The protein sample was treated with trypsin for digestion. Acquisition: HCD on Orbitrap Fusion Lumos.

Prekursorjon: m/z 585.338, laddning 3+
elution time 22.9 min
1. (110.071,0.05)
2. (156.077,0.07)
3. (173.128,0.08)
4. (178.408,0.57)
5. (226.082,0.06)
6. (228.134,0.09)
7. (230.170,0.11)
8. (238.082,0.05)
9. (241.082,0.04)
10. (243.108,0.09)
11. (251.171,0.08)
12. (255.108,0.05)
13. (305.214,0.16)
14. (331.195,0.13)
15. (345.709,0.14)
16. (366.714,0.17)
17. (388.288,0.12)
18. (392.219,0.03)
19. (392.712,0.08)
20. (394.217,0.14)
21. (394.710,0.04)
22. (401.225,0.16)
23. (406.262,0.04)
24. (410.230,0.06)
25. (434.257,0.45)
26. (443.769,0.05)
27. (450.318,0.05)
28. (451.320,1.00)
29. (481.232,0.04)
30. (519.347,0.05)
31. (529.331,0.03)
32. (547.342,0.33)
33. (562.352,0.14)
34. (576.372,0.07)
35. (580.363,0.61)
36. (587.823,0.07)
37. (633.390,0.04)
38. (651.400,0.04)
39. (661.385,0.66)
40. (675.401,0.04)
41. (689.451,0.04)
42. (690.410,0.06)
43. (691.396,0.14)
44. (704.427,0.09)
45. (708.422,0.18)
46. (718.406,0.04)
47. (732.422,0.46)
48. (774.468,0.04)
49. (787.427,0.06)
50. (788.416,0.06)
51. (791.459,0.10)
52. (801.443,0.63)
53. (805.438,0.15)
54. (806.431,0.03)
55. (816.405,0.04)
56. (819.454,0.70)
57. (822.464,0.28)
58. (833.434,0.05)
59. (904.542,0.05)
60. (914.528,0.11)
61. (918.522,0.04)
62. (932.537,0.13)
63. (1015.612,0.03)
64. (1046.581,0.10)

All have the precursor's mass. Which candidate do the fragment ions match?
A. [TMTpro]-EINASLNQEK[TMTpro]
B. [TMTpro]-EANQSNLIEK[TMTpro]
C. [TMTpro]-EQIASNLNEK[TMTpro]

Selected: A, [TMTpro]-EINASLNQEK[TMTpro].

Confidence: secure
Identified fragments: y1 451.320, y2 580.363, y3 708.422, y4 822.464, b1 434.257, b2 547.342, b3 661.385, b4 732.422, b5 819.454, b6 932.537, b7 1046.581, y2-H2O 562.352, y3-H2O 690.410, y3-NH3 691.396, y3-H2O++ 345.709, y4-NH3 805.438, y5-NH3 918.522, b2-H2O 529.331, b5-H2O 801.443, b6-H2O 914.528, a1 406.262, a2 519.347, a3 633.390, a4 704.427, a5 791.459, a6 904.542, int. IN 228.134, int. NQ 243.108, tag ion 305.214